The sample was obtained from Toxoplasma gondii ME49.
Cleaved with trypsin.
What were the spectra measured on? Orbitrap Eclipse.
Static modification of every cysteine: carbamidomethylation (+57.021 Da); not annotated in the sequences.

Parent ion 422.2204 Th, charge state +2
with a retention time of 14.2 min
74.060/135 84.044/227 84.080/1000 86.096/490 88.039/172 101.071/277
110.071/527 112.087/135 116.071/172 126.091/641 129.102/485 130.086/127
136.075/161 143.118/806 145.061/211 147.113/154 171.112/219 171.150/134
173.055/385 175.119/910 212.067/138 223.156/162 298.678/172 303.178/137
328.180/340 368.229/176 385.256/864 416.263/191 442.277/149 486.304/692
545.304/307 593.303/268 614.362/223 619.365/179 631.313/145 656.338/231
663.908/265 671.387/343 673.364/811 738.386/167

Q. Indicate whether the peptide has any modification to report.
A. No.

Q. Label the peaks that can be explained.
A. 175.119 [y(1)+ +R]; 385.256 [y(3)+ +PL]; 486.304 [y(4)+ +T]; 614.362 [y(5)+ +Q]; 671.387 [y(6)+ +G]; 173.055 [b(2)+ +DG]; 368.229 [y(3)-NH3+]; 298.678 [y(5)-H2O++]; 212.067 [b(3)-H2O+]; 88.039 [a(1)+]; 145.061 [a(2)+]; 74.060 [Imm-T]; 84.044 [Imm-Q-NH3]; 86.096 [Imm-L/I]; 101.071 [Imm-Q]; 112.087 [Imm-R-NH3]

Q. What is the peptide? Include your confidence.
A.
#1 DGGQTPLR	almost certain

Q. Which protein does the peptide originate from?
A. Clathrin heavy chain (TGME49_290950, S8G8J0), residues 264 to 271.

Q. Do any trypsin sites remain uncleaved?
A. Missed sites: 0.